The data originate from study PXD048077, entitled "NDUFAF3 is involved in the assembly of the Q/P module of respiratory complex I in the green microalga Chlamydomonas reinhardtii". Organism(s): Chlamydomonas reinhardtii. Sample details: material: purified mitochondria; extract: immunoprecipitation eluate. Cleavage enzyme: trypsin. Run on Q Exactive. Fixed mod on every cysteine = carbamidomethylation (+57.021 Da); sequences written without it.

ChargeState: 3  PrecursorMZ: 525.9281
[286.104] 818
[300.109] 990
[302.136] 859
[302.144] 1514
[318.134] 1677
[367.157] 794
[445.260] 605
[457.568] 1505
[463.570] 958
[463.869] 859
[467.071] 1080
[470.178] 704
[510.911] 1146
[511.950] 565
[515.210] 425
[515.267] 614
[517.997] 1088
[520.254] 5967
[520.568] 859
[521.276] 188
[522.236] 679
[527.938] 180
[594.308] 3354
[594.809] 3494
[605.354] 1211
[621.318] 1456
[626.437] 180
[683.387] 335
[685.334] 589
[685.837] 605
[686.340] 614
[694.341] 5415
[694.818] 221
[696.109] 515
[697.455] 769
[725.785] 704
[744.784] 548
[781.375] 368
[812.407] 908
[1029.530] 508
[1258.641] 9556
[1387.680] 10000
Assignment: STEAGTEAEQKPTAR
Match confidence: outside chance
Alternative assignments: none found
Matched peaks: {"302.136": "internal-TEA", "318.134": "b3", "515.267": "y9^2+", "520.254": "p-17^3+", "594.308": "y11^2+", "594.809": "y11^2+ M+1", "621.318": "y12-17^2+", "683.387": "y6-17", "685.334": "y13-18^2+", "685.837": "y13-17^2+", "686.340": "y13-17^2+ M+1", "694.341": "y13^2+", "1029.530": "y9", "1258.641": "y12", "1387.680": "y13"}